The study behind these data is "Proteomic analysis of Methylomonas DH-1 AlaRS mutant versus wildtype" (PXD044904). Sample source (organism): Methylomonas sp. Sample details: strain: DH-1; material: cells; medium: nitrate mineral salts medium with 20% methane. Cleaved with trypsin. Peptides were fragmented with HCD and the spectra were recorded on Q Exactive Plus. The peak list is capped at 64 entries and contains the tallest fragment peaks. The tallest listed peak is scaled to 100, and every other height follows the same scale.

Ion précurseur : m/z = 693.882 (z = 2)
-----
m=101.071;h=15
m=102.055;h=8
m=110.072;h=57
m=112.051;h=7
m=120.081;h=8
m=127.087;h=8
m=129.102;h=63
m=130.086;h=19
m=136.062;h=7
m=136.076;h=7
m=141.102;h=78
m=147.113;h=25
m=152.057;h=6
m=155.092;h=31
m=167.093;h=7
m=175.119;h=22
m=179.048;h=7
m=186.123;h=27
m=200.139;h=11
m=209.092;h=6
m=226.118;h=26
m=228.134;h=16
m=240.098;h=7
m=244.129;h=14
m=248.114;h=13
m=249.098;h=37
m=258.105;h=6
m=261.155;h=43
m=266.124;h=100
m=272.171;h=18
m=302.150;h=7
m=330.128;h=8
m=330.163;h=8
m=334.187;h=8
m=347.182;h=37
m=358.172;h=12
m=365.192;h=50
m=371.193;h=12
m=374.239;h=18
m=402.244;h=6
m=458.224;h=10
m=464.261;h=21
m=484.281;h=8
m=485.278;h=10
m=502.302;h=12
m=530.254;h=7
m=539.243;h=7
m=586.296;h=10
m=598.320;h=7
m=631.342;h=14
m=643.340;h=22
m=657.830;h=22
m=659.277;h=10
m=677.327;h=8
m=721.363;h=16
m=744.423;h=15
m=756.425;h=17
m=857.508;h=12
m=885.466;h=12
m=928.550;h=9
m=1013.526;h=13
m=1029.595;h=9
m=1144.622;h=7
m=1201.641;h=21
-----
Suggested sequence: (cam)-KGDTALLEQLNK - leaning; else K(cam)GDTALLEQLNK - doubtful
Positional isomers that this scan does not fully resolve.
Measured neutral mass: 1385.749 Da
Peak identities, taking the likeliest candidate: 101.071 (imm. Q), 102.055 (imm. E), 129.102 (y1-H2O), 130.086 (y1-NH3), 147.113 (y1), 186.123 (b1), 226.118 (b2-NH3), 244.129 (y2-NH3), 261.155 (y2), 358.172 (b3), 371.193 (int LEQ), 374.239 (y3), 502.302 (y4), 530.254 (b5), 631.342 (y5), 643.340 (b6), 744.423 (y6), 756.425 (b7), 857.508 (y7), 885.466 (b8), 928.550 (y8), 1013.526 (b9), 1029.595 (y9), 1144.622 (y10), 1201.641 (y11)